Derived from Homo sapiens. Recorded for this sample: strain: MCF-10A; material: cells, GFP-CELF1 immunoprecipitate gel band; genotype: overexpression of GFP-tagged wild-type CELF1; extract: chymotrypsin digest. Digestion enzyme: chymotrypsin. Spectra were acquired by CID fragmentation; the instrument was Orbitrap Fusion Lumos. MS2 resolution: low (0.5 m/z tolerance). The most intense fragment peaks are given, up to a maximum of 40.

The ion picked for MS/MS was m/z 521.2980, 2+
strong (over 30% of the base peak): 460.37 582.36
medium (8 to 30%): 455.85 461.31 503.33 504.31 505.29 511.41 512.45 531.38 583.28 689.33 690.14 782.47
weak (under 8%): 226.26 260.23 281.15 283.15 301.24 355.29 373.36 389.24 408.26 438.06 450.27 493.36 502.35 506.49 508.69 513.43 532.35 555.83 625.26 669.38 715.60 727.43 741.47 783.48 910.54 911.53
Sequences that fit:
#1 SVNPIASLGAL, probability 0.99
Modified residues: none | Elemental formula: C46H80N12O15 | Matched intensity: 77% | Backbone bonds with an ion: 6 of 10 | Protein match: CUGBP Elav-like family member 1 (CELF1, Q92879) | Location: 308-318 | Species: Homo sapiens
Fragment assignments: 260.23 -> y3, 283.15 -> b3-H2O, 301.24 -> b3, 355.29 -> y4-H2O, 373.36 -> y4, 460.37 -> y5, 461.31 -> y5 13C, 493.36 -> b5-H2O, 511.41 -> b5, 512.45 -> precursor-H2O^2+, 531.38 -> y6, 532.35 -> y6 13C, 582.36 -> b6, 583.28 -> b6 13C, 669.38 -> b7, 741.47 -> y8, 782.47 -> b8, 783.48 -> b8 13C, 910.54 -> b10, 911.53 -> b10 13C